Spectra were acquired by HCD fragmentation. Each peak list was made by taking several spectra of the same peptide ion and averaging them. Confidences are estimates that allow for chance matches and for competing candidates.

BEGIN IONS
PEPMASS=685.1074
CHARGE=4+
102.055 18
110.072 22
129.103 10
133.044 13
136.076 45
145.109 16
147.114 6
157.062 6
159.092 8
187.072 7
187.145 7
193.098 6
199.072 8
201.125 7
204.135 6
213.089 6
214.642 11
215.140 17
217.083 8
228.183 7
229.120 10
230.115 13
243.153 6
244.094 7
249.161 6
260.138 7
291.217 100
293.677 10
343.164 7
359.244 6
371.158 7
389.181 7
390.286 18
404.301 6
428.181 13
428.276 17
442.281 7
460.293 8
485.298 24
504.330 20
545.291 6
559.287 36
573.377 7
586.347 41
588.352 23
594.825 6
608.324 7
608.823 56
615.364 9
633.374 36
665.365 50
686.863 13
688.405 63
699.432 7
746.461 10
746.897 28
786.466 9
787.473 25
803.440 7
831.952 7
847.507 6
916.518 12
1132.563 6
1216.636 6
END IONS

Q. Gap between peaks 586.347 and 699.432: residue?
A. Subtraction gives 113.085, which matches the residue mass of leucine or isoleucine (L/I) (113.084).

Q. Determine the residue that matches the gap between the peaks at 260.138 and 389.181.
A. It works out to 129.043, which fits glutamate (E) (residue mass 129.043).

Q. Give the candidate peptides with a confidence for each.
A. (itraq4)-DEPTK(itraq4)EEVIYLGEC(cam)SITGHK(itraq4) - high

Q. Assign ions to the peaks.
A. 291.217 [y1] | 608.823 [b8++] | 665.365 [b9++] | 136.076 [Y immonium] | 586.347 [y4] | 559.287 [b7++] | 746.897 [b10++] | 485.298 [y3] | 110.072 [H immonium] | 102.055 [E immonium] | 428.276 [y2] | 215.140 [internal-IT] | 145.109 [intact tag] | 133.044 [C(cam) immonium] | 214.642 [y2++] | 229.120 [internal-EV] | 293.677 [y4++] | 786.466 [y6] | 803.440 [b11++] | 831.952 [b12++] | 187.145 [internal-IT-CO] | 201.125 [internal-SI] | 699.432 [y5] | 260.138 [b1] | 187.072 [internal-GE] | 389.181 [b2] | 1216.636 [b8] | 243.153 [y3++] | 1132.563 [y9]

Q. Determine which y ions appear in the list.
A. y1, y2, y3, y4, y5, y6 and y9.